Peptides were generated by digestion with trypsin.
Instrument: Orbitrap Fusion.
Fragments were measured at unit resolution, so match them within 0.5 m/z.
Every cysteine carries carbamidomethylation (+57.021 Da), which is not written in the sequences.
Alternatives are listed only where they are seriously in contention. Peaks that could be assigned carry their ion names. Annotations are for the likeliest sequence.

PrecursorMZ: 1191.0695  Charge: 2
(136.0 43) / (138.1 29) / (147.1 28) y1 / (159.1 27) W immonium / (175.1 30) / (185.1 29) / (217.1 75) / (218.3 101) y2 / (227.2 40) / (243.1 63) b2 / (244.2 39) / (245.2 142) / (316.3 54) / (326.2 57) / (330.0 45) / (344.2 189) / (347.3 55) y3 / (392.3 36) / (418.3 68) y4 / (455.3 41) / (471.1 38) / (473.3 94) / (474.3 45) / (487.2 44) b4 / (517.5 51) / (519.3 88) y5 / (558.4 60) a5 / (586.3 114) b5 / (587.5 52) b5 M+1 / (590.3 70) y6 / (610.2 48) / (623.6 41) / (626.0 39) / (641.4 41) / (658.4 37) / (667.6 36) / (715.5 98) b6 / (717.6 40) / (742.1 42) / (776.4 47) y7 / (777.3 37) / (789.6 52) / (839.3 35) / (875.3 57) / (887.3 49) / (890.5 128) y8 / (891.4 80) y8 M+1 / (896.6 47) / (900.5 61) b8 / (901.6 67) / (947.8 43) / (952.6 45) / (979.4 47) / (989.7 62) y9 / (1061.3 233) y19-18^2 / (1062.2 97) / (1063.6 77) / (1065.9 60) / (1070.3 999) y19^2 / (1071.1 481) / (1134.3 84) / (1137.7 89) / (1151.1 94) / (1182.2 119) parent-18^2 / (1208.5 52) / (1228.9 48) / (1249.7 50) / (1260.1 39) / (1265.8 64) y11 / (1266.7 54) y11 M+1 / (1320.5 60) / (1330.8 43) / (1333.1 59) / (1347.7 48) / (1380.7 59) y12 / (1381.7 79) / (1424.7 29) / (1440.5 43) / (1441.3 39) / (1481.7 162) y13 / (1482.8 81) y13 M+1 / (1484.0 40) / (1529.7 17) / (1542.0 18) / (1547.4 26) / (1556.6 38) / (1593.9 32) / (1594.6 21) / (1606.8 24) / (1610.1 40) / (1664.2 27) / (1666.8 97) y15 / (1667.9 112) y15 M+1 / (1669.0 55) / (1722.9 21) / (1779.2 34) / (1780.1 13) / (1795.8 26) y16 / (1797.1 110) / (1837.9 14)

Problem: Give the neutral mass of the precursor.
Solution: By the relation M = (m/z − 1.00728) × 2, M is 2380.124 Da.

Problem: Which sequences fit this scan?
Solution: LEPFVEGQTDEFVNWATAEAK - confident, 99%

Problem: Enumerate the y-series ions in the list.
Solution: y1, y2, y3, y4, y5, y6, y7, y8, y9, y11, y12, y13, y15, y16 and y19.

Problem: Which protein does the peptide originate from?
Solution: (thale cress) hypothetical protein (At4g39150, A0A384LIF6), residues 150 to 170.

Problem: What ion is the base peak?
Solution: The signal at m/z 1070.3 corresponds to y19^2, namely the last 19 residues (PFVEGQTDEFVNWATAEAK), charge 2+.